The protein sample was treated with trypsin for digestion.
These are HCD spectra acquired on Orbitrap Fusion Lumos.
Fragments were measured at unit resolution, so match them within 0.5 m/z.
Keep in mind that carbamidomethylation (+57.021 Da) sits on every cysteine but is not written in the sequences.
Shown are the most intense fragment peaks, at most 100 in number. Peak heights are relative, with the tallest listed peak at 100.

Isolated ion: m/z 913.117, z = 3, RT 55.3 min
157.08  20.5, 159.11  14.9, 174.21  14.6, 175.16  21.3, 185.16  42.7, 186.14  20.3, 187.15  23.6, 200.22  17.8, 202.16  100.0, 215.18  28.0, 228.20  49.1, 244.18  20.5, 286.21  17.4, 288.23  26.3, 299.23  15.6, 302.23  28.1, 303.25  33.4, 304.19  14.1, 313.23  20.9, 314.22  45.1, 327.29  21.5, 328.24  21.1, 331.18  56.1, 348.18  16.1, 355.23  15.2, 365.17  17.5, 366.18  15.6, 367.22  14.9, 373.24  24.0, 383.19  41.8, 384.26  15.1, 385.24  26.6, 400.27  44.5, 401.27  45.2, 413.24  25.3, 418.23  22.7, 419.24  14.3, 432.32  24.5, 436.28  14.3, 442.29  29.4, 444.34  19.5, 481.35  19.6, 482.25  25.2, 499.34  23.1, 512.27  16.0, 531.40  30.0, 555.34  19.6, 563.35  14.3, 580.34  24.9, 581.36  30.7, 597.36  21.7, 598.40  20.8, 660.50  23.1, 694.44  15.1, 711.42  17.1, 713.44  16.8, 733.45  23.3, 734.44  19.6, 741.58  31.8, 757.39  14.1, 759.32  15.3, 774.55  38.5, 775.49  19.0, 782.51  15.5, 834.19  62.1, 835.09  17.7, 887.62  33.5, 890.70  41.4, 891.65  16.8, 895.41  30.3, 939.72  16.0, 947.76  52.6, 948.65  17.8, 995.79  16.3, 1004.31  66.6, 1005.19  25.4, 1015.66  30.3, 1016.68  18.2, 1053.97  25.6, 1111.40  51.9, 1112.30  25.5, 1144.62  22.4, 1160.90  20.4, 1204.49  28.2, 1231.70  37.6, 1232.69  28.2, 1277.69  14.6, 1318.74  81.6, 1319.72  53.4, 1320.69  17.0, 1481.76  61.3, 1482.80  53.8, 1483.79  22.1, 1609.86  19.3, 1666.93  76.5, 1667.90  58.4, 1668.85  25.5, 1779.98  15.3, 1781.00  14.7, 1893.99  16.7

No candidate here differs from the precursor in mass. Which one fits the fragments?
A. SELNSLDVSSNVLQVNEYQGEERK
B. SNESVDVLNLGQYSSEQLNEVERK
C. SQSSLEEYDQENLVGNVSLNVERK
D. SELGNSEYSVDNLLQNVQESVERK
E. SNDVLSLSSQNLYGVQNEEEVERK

The answer is B.

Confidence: high, 99%
Fragment matches: a2 at 174.21, b2-NH3 at 185.16, b2 at 202.16, y2 at 303.25, b3-H2O at 313.23, b3-NH3 at 314.22, b3 at 331.18, b4-H2O at 400.27, b4 at 418.23, y3 at 432.32, y7^2 at 444.34, y4 at 531.40, y5 at 660.50, b7-H2O at 713.44, y12^2 at 741.58, y6 at 774.55, y6 isotope at 775.49, y14^2 at 834.19, y7 at 887.62, y15^2 at 890.70, y16^2 at 947.76, y17^2 at 1004.31, y8 at 1015.66, y8 isotope at 1016.68, y18^2 at 1053.97, y19^2 at 1111.40, y9 at 1144.62, y20^2 at 1160.90, y21^2 at 1204.49, y10 at 1231.70, y10 isotope at 1232.69, y11 at 1318.74, y11 isotope at 1319.72, y12 at 1481.76, y12 isotope at 1482.80, y13 at 1609.86, y14 at 1666.93, y14 isotope at 1667.90, y15 at 1779.98, y15 isotope at 1781.00, y16 at 1893.99